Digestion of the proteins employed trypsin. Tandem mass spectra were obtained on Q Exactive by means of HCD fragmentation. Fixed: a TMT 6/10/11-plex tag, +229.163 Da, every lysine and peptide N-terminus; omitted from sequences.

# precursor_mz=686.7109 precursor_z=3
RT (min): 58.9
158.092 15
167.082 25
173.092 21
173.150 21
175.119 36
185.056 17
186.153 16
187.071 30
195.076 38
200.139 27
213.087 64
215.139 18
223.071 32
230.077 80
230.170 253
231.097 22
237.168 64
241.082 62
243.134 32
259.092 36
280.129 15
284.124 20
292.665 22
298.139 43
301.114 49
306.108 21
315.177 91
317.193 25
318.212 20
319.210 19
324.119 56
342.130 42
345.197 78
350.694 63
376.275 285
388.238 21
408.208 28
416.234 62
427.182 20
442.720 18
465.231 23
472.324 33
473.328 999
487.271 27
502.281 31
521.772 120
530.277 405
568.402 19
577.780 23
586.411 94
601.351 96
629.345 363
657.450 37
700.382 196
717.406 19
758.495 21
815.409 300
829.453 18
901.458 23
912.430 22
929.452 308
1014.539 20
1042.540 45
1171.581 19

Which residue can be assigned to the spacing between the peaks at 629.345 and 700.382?
The step is 71.037; alanine (A) has residue mass 71.037 and matches it.

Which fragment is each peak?
376.28: y1 +K | 473.33: y2 +P | 237.17: y2^2+ | 586.41: y3 +L | 657.45: y4 +A | 758.50: y5 +T | 345.20: b1 +D | 416.23: b2 +A | 530.28: b3 +N | 629.35: b4 +V | 700.38: b5 +A | 815.41: b6 +D | 929.45: b7 +N | 1042.54: b8 +L | 1171.58: b9 +E | 568.40: y3-18 | 912.43: b7-17 | 388.24: a2 | 502.28: a3 | 601.35: a4 | 901.46: a7 | 1014.54: a8 | 173.09: int. TA | 187.07: int. AD | 213.09: int. ET-18 | 215.14: int. LE-28 | 230.08: int. DN | 231.10: int. ET | 241.08: int. EE-18 | 243.13: int. LE | 259.09: int. EE | 301.11: int. ADN | 230.17: intact tag

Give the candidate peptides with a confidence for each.
DANVADNLEETALPK (confidence 0.99)

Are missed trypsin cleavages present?
No missed sites.

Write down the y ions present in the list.
y1, y2, y3, y4 and y5.